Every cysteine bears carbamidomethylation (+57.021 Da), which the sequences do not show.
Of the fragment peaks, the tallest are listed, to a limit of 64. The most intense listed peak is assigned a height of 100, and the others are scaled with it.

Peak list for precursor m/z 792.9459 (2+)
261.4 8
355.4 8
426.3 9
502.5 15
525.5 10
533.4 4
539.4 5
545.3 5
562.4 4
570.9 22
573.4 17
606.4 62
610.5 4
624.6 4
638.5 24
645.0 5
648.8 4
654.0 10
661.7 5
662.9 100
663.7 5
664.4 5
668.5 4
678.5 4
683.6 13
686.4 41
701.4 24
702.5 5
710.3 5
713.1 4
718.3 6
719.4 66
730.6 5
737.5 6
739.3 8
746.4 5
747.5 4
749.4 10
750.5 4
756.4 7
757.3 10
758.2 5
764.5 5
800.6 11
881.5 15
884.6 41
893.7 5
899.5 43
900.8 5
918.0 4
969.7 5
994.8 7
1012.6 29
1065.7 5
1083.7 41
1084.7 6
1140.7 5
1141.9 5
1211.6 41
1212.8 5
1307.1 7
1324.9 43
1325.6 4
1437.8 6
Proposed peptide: IGDGTTGVVVLAGALLE 0.99
Error: +0.1 ppm
Bonds covered: 11 of 16
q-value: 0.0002
Species: Schizosaccharomyces pombe
Precursor neutral mass: 1583.877 Da
Order not fixed by the main ion series: I1-T5, G7-V8
Peak identities: y2 = 261.4 | b5-18 = 426.3 | y5 = 502.5 | b6 = 545.3 | y6 = 573.4 | y7-18 = 668.5 | b8-18 = 683.6 | y7 = 686.4 | b8 = 701.4 | b8 M+1 = 702.5 | b9 = 800.6 | b10-18 = 881.5 | y9 = 884.6 | b10 = 899.5 | b11-18 = 994.8 | b11 = 1012.6 | b12-18 = 1065.7 | b12 = 1083.7 | b12 M+1 = 1084.7 | b13 = 1140.7 | y12 = 1141.9 | b14 = 1211.6 | b14 M+1 = 1212.8 | b15 = 1324.9 | b16 = 1437.8

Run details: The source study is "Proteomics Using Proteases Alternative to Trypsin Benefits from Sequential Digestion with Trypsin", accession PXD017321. In terms of species, the sample is from Schizosaccharomyces pombe OY26. The sample: strain: oy26; material: whole cell lysate; extract: in-gel digest with GluC. Proteins were cut into peptides with Glu-C. Tandem mass spectra were obtained on LTQ Orbitrap Elite by means of CID fragmentation. Fragment tolerance: 0.5 m/z.